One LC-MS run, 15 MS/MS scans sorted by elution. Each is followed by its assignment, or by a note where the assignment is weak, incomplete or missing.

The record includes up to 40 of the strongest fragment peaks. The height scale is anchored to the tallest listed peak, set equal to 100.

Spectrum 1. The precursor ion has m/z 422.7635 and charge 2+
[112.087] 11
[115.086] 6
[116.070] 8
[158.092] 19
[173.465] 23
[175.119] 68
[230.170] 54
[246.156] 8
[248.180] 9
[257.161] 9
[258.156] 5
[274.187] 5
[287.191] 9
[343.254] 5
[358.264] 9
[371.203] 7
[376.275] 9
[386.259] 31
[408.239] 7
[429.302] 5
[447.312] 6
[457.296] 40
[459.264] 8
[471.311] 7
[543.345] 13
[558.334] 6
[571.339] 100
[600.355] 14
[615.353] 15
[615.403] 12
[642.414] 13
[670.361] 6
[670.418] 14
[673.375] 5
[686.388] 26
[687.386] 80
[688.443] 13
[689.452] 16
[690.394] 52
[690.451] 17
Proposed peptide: (+229.16)-GVAAAAR
Posterior probability: 0.65
Lower-ranked matches: another sequence or form (prob. 0.35)
Ions assigned:
mz,ion
175.119,y1
246.156,y2
459.264,y5
558.334,y6
287.191,b1
386.259,b2
457.296,b3
158.092,y1-17
371.203,y4-17
358.264,a2
429.302,a3
112.087,imm. R-17
230.170,cleaved tag

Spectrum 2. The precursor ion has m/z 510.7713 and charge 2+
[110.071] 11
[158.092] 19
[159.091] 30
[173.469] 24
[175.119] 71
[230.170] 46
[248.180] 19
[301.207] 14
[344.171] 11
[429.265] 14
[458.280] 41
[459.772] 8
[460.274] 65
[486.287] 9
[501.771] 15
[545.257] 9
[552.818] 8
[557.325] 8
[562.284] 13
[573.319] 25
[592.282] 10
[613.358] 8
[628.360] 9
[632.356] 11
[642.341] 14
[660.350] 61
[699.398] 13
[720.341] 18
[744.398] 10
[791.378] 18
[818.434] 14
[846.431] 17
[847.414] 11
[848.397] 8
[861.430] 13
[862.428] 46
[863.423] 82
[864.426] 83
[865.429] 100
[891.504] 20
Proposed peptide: (+229.16)-AQGSSWR
Posterior probability: 0.95
Ions assigned:
mz,ion
175.119,y1
592.282,y5
720.341,y6
301.207,b1
429.265,b2
486.287,b3
573.319,b4
660.350,b5
846.431,b6
158.092,y1-17
344.171,y2-17
642.341,b5-18
632.356,a5
818.434,a6
501.771,p-18^2
159.091,imm. W
230.170,cleaved tag

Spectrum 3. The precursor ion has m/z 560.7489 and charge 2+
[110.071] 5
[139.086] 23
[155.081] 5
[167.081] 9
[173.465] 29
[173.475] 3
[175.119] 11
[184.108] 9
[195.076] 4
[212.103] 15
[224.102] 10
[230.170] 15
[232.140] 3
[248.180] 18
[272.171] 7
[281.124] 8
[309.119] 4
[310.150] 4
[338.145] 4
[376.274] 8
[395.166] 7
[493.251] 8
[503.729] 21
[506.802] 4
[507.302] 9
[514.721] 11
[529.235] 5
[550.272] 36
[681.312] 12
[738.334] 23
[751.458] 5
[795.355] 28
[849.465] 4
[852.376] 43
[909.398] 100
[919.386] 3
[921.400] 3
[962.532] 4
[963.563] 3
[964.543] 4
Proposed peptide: none found

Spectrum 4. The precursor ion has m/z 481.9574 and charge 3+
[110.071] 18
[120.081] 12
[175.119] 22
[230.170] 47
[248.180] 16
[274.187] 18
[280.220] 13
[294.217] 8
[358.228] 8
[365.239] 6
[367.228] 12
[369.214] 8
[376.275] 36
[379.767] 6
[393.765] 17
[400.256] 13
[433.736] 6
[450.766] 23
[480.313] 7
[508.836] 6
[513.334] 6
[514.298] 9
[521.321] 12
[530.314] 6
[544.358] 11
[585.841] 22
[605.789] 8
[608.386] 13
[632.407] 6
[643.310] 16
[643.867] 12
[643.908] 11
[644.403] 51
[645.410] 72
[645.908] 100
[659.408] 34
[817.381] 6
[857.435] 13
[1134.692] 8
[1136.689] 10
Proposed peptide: (+229.16)-K(+229.16)PDLEEVR
Posterior probability: 0.75
Lower-ranked matches: another sequence or form (prob. 0.25)
Ions assigned:
mz,ion
175.119,y1
274.187,y2
857.435,y7
294.217,b1^2
400.256,b3^2
521.321,b5^2
585.841,b6^2
230.170,cleaved tag

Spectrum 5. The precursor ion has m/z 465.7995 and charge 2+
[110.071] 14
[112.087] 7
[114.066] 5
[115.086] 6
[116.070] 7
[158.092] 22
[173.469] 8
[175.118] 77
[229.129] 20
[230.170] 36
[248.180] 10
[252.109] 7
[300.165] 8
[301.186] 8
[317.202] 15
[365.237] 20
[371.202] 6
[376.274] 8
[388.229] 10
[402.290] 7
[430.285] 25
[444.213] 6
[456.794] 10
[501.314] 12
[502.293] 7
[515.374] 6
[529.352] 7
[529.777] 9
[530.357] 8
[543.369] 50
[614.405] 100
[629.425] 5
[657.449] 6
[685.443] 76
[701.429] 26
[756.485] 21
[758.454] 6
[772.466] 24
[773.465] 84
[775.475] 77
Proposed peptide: (+229.16)-SLLAAAR
Posterior probability: 0.90
Ions assigned:
mz,ion
175.118,y1
388.229,y4
501.314,y5
317.202,b1
430.285,b2
543.369,b3
614.405,b4
685.443,b5
756.485,b6
158.092,y1-17
229.129,y2-17
300.165,y3-17
371.202,y4-17
402.290,a2
515.374,a3
657.449,a5
456.794,p-18^2
112.087,imm. R-17
230.170,cleaved tag

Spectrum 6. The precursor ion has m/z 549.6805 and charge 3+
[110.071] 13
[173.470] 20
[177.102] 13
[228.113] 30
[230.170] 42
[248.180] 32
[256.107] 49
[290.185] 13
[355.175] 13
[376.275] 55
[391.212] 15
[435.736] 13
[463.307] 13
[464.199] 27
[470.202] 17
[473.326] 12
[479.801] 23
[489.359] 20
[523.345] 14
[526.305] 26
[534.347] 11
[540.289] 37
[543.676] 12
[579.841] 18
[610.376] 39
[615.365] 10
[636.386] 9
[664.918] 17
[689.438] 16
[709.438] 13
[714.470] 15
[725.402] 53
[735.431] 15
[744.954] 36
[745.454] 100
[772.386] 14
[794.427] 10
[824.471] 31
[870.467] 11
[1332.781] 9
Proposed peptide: none found

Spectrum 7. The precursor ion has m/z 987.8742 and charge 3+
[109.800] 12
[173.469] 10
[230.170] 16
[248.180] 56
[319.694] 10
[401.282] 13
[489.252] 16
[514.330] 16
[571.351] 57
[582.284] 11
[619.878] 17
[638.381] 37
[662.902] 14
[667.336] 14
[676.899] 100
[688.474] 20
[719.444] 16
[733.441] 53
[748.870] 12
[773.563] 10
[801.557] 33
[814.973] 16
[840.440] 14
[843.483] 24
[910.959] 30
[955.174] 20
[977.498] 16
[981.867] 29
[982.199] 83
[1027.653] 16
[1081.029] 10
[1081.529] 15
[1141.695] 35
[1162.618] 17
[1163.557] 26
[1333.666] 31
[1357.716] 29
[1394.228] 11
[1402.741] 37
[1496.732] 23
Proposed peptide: unidentified

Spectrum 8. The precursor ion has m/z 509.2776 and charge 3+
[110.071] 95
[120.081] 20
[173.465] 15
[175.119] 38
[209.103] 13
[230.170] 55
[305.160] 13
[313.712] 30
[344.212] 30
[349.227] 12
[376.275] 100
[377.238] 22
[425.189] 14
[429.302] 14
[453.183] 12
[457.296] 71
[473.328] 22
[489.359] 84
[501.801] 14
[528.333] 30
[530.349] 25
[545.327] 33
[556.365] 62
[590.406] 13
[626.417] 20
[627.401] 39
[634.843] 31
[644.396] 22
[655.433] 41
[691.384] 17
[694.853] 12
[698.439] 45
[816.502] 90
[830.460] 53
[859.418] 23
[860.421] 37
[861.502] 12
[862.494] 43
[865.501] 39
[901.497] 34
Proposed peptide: (+229.16)-YFGFDHGPK(+229.16)
Posterior probability: 0.60
Lower-ranked matches: another sequence or form (prob. 0.40)
Ions assigned:
mz,ion
376.275,y1
473.328,y2
530.349,y3
859.418,b5
110.071,imm. H
120.081,imm. F
230.170,cleaved tag
Likely interfering peptide: (+229.16)-FPAVADAHIK(+229.16), 3+, precursor 509.64. Ions: y2 489.359, b3 545.327, y3 626.417, b4 644.396, b6 830.460, b7 901.497

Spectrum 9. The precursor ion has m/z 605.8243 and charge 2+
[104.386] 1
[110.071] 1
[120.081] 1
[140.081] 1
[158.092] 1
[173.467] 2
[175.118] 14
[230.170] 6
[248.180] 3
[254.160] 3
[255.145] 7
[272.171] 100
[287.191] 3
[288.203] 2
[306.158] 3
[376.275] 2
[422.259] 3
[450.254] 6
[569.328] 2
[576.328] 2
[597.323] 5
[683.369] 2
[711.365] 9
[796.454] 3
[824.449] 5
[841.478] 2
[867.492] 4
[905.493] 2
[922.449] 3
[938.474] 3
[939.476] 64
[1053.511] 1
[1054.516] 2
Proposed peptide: (+229.16)-GYFNLDPR
Posterior probability: 0.98
Ions assigned:
mz,ion
175.118,y1
272.171,y2
287.191,b1
450.254,b2
597.323,b3
711.365,b4
824.449,b5
939.476,b6
158.092,y1-17
254.160,y2-18
255.145,y2-17
922.449,b6-17
422.259,a2
569.328,a3
683.369,a4
796.454,a5
120.081,imm. F
230.170,cleaved tag

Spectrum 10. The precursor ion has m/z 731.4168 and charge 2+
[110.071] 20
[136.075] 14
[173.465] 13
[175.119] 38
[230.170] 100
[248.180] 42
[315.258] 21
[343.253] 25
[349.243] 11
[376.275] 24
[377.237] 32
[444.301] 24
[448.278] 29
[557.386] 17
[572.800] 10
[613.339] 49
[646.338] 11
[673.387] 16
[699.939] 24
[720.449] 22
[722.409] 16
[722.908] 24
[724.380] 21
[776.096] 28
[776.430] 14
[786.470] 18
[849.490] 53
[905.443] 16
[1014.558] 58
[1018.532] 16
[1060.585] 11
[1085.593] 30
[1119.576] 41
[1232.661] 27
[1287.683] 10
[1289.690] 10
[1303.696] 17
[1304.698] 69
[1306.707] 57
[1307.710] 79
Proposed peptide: (+229.16)-LTIYEPNLNR
Posterior probability: 0.90
Ions assigned:
mz,ion
175.119,y1
613.339,y5
905.443,y7
1018.532,y8
1119.576,y9
343.253,b1
444.301,b2
557.386,b3
720.449,b4
849.490,b5
1060.585,b7
724.380,y6-18
315.258,a1
722.409,p-18^2
722.908,p-17^2
136.075,imm. Y
230.170,cleaved tag

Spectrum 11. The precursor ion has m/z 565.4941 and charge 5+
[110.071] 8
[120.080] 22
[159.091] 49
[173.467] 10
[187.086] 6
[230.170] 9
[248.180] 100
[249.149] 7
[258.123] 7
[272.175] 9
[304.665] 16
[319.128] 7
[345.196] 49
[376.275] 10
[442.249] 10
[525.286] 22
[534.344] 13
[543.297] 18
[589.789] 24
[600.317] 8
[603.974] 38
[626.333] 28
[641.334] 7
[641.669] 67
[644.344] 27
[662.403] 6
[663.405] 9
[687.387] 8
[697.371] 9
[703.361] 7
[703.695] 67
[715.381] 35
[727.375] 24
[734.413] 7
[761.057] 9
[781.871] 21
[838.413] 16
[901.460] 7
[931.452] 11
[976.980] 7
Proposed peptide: no peptide assigned

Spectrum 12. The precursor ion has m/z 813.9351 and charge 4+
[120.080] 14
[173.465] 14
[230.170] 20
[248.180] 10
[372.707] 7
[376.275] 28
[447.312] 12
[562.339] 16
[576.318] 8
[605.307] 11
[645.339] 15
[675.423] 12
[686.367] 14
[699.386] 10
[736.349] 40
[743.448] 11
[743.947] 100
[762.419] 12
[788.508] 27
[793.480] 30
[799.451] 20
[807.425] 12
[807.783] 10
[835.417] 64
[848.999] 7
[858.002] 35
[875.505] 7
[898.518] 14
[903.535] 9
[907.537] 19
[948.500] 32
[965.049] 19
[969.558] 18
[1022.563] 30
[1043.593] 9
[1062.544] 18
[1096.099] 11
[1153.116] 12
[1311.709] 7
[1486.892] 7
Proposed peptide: none found

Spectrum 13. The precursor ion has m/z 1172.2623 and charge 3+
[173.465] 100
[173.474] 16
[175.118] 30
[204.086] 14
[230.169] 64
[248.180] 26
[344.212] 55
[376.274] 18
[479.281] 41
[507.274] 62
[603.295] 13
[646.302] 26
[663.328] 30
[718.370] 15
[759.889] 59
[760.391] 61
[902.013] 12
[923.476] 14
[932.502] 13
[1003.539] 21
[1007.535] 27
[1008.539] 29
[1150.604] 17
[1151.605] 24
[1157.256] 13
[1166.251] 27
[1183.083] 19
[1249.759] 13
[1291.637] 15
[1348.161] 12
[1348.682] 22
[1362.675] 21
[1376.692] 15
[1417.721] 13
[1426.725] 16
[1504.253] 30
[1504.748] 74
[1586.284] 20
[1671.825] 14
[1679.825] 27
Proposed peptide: not identified

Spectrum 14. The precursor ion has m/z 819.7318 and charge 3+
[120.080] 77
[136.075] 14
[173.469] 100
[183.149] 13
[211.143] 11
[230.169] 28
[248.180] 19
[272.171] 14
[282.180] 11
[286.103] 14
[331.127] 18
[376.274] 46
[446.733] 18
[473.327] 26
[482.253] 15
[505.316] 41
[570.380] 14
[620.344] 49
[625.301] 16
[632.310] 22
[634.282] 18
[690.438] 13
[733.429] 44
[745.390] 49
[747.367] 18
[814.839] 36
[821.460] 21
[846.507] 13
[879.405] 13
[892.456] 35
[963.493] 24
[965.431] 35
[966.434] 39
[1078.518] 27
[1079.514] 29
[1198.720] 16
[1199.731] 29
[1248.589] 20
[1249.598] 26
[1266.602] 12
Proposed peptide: (+229.16)-DEGTIFATDSILSMLMC(+57.02)APR
Posterior probability: 0.90
Ions assigned:
mz,ion
272.171,y2
634.282,y5
747.367,y6
965.431,y8
1078.518,y9
632.310,b4
745.390,b5
892.456,b6
963.493,b7
1266.602,b10
1248.589,b10-18
120.080,imm. F
230.169,cleaved tag
966.434,y8 13C
1079.514,y9 13C
1249.598,b10-18 13C

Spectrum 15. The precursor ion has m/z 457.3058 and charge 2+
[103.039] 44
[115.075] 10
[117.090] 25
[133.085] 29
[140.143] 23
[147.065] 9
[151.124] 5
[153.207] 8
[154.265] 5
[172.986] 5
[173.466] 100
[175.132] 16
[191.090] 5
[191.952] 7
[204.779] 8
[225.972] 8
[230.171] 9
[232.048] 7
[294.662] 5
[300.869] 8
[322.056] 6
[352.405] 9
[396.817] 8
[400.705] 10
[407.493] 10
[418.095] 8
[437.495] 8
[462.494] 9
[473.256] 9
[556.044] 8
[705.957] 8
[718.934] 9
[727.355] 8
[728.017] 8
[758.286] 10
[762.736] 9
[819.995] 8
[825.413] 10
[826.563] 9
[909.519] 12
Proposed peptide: not identified

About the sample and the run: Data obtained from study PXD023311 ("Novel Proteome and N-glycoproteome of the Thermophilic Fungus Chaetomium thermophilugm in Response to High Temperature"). The sample was taken from Thermochaetoides thermophila. The study asks how the thermophilic fungus Chaetomium thermophilum adapts to high temperature. Mycelia grown for 3 days at the minimum, optimum and maximum growth temperatures (30, 50 and 55 °C) were compared by TMT-labelled quantitative proteomics and HILIC-enriched N-glycoproteomics. Conditions of this sample: strain: CGMCC 3.17990; material: mycelium; medium: CCM medium; time: 3 days growth; temperature: 30, 50 and 55 °C mixed in one TMT set; fraction: 13. Digestion protease: trypsin. The instrument was Q Exactive Plus, and the fragmentation method was HCD.